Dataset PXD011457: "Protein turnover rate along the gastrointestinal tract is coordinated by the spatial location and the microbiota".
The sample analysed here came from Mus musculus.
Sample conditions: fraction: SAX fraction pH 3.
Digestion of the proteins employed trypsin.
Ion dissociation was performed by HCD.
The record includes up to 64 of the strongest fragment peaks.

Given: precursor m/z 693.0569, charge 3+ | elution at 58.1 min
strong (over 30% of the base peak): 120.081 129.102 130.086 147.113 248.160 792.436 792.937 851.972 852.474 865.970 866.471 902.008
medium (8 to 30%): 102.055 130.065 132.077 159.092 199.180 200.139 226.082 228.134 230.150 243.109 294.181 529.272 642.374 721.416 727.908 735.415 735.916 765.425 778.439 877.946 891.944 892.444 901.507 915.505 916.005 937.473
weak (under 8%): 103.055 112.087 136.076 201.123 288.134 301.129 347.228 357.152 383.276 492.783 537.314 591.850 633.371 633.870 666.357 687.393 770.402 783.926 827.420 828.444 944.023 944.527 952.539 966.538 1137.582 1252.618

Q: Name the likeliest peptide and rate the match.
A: LLRSQTERVVTWNFVTK, probability 0.99

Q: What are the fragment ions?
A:
147.113  y1
248.160  y2
347.228  y3
383.276  b3
492.783  b8^2
591.850  b10^2
642.374  b11^2
735.415  b12^2
792.436  b13^2
865.970  b14^2
915.505  b15^2
129.102  y1-18
130.086  y1-17
230.150  y2-18
966.538  b8-18
633.371  b11-18^2
783.926  b13-17^2
199.180  a2
201.123  internal VT
288.134  internal TW
301.129  internal WN
102.055  E immonium
112.087  R-17 immonium
120.081  F immonium
159.092  W immonium
633.870  b11-18^2+i
735.916  b12^2+i
792.937  b13^2+i
866.471  b14^2+i
916.005  b15^2+i